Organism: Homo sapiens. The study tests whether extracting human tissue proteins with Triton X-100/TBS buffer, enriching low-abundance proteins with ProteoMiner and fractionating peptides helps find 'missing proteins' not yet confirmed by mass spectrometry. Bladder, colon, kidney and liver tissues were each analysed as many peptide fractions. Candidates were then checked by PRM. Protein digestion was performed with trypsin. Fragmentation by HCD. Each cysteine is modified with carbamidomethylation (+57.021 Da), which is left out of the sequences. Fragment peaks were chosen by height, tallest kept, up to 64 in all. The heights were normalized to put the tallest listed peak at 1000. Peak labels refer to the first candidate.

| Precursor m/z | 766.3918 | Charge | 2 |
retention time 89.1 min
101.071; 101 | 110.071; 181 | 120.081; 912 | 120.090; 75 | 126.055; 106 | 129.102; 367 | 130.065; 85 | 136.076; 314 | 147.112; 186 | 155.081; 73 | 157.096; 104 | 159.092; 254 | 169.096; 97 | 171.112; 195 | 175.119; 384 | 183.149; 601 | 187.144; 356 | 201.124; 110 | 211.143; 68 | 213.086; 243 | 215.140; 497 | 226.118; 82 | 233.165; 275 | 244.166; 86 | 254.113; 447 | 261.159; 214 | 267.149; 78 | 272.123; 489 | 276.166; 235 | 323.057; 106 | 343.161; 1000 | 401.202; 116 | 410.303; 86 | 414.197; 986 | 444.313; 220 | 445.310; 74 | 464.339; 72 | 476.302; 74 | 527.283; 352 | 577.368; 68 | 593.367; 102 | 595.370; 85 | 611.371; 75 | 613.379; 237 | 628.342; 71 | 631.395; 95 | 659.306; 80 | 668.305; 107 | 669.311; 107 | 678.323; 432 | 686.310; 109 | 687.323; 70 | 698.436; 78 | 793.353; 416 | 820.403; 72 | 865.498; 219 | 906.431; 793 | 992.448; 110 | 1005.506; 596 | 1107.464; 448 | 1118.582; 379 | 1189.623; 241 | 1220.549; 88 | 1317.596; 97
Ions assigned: 175.119: y1 +R | 276.166: y2 +T | 678.323: y5 +CLE | 793.353: y6 +D | 906.431: y7 +L | 1005.506: y8 +V | 1118.582: y9 +L | 1189.623: y10 +A | 272.123: b2 +[Acetyl]-TQ | 343.161: b3 +A | 414.197: b4 +A | 527.283: b5 +L | 254.113: b2-H2O | 101.071: imm Q
Top candidate: [Acetyl]-TQAALVLDCLETR, secure
Modifications: acetylation on the N-terminus | Elemental formula: C64H110N18O23S | Calculated mass: 1530.7712 Da | Precursor error: -1.4 ppm | Protein match: Formimidoyltransferase-cyclodeaminase (FTCD, O95954) | Position in protein: 527-539 | Measured neutral mass: 1530.769 Da